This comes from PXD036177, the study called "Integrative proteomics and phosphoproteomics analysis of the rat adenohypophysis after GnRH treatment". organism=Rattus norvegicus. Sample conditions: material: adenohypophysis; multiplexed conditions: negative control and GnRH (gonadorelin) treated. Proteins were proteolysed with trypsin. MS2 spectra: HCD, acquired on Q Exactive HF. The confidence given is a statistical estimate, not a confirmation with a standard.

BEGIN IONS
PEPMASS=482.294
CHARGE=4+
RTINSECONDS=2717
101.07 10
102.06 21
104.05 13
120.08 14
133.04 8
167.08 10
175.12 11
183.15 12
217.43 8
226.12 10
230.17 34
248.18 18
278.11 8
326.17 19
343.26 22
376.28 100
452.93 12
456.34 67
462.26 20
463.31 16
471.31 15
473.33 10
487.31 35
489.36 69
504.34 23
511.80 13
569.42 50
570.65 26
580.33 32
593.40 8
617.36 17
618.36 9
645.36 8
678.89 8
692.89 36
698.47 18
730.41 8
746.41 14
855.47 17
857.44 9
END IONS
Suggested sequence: (+229.16)-LHIPPAYTEVISK(+229.16) (very likely)
Molecular formula: C85[13C]8H150N18[15N]2O23; Calculated mass: 1925.1392 Da; Backbone bonds with an ion: 4 of 12; Residues whose order the peaks leave open: H2-I3, P4-I11
Annotated peaks: 376.28 (y1) | 230.17 (cleaved tag) | 343.26 (b1) | 102.06 (Imm-E) | 463.31 (y2) | 593.40 (b3)